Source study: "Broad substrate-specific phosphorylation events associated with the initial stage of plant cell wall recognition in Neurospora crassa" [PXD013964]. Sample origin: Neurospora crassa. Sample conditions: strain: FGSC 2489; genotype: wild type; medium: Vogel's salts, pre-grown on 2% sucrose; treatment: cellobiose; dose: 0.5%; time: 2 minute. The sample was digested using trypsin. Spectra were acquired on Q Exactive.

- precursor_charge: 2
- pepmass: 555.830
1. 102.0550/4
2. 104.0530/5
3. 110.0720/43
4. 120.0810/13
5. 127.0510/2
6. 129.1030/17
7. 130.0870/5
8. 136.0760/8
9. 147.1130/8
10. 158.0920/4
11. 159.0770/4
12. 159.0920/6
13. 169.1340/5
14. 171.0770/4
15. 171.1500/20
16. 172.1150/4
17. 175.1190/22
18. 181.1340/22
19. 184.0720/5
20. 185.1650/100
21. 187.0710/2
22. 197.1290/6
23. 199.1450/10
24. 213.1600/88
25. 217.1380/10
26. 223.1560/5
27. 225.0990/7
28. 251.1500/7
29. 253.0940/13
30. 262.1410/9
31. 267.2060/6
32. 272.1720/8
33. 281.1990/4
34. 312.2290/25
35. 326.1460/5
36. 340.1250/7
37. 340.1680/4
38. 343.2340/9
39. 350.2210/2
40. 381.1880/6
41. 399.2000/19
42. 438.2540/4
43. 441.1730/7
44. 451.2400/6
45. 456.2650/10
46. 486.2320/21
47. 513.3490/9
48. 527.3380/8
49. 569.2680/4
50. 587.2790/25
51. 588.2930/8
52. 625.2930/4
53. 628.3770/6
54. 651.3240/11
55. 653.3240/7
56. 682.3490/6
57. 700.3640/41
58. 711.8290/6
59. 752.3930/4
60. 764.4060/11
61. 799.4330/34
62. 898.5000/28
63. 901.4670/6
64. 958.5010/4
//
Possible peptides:
1) VLVVLTSHDK	0.99
Mods: none | Chemical formula: C50H87N13O15 | Theoretical neutral mass: 1109.6445 Da | Bonds covered: 8 of 9 | Protein: D-lactate dehydratase (NCU06603, Q7S9R2) | Organism: Neurospora crassa | Neutral mass: 1109.645 Da
Marked peaks: 147.11 = y1 | 262.14 = y2 | 399.20 = y3 | 486.23 = y4 | 587.28 = y5 | 700.36 = y6 | 799.43 = y7 | 898.50 = y8 | 213.16 = b2 | 312.23 = b3 | 129.10 = y1-H2O | 130.09 = y1-NH3 | 381.19 = y3-H2O | 569.27 = y5-H2O | 682.35 = y6-H2O | 185.17 = a2 | 171.15 = internal VV-CO | 199.15 = internal VV | 225.10 = internal SH | 253.09 = internal HD | 326.15 = internal TSH | 340.13 = internal SHD | 441.17 = internal TSHD | 110.07 = H immonium